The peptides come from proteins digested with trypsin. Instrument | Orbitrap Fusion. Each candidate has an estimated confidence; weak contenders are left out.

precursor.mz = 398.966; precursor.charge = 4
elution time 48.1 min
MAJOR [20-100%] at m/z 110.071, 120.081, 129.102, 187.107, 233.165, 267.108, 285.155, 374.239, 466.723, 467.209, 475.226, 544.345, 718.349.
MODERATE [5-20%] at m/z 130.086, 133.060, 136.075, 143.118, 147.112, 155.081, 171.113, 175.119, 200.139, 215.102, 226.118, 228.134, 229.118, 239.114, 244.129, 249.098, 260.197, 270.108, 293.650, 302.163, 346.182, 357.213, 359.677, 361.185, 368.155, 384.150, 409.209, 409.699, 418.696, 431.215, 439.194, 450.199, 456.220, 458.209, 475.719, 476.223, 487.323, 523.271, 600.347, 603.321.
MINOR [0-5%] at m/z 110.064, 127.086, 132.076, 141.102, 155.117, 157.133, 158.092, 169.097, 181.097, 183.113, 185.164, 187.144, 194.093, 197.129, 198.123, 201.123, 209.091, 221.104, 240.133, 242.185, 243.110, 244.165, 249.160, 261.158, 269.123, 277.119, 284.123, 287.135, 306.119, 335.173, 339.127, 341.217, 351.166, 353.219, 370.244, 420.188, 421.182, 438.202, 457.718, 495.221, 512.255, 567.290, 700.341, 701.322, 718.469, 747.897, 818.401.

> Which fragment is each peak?
110.071 imm(H), 129.102 y1-H2O, 130.086 y1-NH3, 147.112 y1, 239.114 a2, 242.185 y2-H2O, 244.165 y4^2+, 249.098 b2-H2O, 260.197 y2, 267.108 b2, 270.108 int PGD, 285.155 int GLN, 341.217 int LNI, 357.213 y3-NH3, 361.185 b7^2+, 368.155 b3, 374.239 y3, 384.150 int PGDN, 418.696 b8^2+, 421.182 b4-H2O, 439.194 b4, 467.209 b9-NH3^2+, 475.719 b9^2+, 476.223 b9^2+ isotope, 487.323 y4, 544.345 y5, 567.290 b5

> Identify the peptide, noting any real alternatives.
- HETAKPGDNVGLNIK 0.99

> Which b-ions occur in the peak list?
b2, b3, b4, b5, b7, b8 and b9.

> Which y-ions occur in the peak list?
y1, y2, y3, y4 and y5.

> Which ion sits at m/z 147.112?
Peak at m/z 147.112, assigned y1: the last residue (K), charge 1+.

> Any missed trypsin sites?
It has none.